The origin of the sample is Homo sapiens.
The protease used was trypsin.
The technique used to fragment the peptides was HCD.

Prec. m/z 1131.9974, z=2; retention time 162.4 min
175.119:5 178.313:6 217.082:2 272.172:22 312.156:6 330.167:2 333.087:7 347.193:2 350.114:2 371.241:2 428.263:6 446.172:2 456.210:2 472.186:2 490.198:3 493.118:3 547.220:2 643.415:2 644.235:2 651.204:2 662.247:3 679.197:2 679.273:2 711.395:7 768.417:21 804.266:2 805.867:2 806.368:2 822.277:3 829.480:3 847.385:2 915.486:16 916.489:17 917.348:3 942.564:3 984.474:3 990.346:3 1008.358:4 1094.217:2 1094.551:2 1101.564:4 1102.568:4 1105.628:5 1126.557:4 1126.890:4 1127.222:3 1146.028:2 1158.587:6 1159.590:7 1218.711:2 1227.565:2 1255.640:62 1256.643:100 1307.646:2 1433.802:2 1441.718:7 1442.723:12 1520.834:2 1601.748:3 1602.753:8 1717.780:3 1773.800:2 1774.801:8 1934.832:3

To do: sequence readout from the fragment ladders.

The neutral mass of the precursor (m/z 1131.9974, 2+) is 2261.980 Da.

y series, read from the C-terminus, beginning at water plus a proton (19.018):
y1 175.119: +156.101 = R
y2 272.172: +97.053 = P
y3 371.241: +99.069 = V
y4 428.263: +57.022 = G
y6 711.395: +283.132 = a gap that fits P + W (order open)
y7 768.417: +57.022 = G
y8 915.486: +147.069 = F
y9 1101.564: +186.078 = W
y10 1158.587: +57.023 = G
y11 1255.640: +97.053 = P
y12 1441.718: +186.078 = W
y13 1601.748: +160.030 = C(+57.02)
y15 1773.800: +172.052 = a gap that fits D + G (order open)
From the last y ion to the intact peptide (MH+): 489.19 = a gap of unknown composition

b series, reading in from the N-terminus, initial value a proton (1.007):
b2 217.082: +216.075 = a gap that fits D + T, or E + S (order open)
b3 330.167: +113.085 = L/I
b4 490.198: +160.031 = C(+57.02)
b5 547.220: +57.022 = G
b6 662.247: +115.027 = D
b7 822.277: +160.030 = C(+57.02)
b8 1008.358: +186.081 = W

Combined: <216.075>LC[Carbamidomethyl]GDC[Carbamidomethyl]WPGWFG<283.132>GVPR. These steps give only the mass of each gap. Leu and Ile weigh the same, so both are written L.

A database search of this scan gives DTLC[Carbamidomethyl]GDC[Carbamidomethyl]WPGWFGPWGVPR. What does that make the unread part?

216.075 = DT (calculated 216.075)
283.132 = PW (calculated 283.132)
The peptide's calculated mass is 2261.978 Da.

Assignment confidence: confident, 99%
Matched peaks:
- y1, 175.119
- b2, 217.082
- y2, 272.172
- b3-H2O, 312.156
- b3, 330.167
- int C[Carbamidomethyl]GD, 333.087
- y3, 371.241
- y4, 428.263
- int LC[Carbamidomethyl]GD, 446.172
- b4-H2O, 472.186
- b4, 490.198
- int C[Carbamidomethyl]GDC[Carbamidomethyl], 493.118
- b5, 547.220
- b6-H2O, 644.235
- b6, 662.247
- y6, 711.395
- y7, 768.417
- b7-H2O, 804.266
- b7, 822.277
- y8, 915.486
- y8 M+1, 916.489
- b8-H2O, 990.346
- b8, 1008.358
- y9, 1101.564
- y9 M+1, 1102.568
- y10, 1158.587
- y10 M+1, 1159.590
- y11, 1255.640
- y12, 1441.718
- y13, 1601.748
- y15, 1773.800